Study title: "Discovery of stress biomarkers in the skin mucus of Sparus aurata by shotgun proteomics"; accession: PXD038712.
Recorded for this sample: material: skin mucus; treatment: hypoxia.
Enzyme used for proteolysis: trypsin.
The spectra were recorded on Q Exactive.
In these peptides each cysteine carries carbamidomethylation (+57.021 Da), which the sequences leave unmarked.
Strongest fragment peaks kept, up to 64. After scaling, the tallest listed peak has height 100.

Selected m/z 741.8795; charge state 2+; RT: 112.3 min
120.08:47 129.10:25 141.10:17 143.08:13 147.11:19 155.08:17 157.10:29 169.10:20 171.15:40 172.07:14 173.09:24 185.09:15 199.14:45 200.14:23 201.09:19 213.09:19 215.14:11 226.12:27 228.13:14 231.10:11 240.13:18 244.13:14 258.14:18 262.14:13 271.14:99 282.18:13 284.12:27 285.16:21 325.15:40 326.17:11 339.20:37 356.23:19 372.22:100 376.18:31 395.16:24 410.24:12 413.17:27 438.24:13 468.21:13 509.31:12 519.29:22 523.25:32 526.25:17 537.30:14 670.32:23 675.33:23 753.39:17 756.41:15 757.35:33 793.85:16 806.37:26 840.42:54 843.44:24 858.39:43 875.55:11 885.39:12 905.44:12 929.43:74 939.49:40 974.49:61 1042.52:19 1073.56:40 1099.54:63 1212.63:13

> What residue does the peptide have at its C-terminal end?
Lysine, K.

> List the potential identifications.
VGNLGLATSFFNDK
Assignment confidence: 0.99
Alternative assignments: none

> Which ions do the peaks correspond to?
120.08 is F immonium, 129.10 is a2, 147.11 is y1, 157.10 is b2, 244.13 is y2-H2O, 262.14 is y2, 271.14 is b3, 285.16 is internal GNL, 376.18 is y3, 523.25 is y4, 537.30 is b6-NH3, 670.32 is y5, 757.35 is y6, 858.39 is y7, 929.43 is y8, 1042.52 is y9, 1099.54 is y10, 1212.63 is y11

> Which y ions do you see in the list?
y1, y2, y3, y4, y5, y6, y7, y8, y9, y10 and y11.

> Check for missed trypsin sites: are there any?
No.

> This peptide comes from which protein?
RNA helicase (LOC115577141, A0A671UZI2), residues 617 to 630 (other genes whose proteins hold it: 1).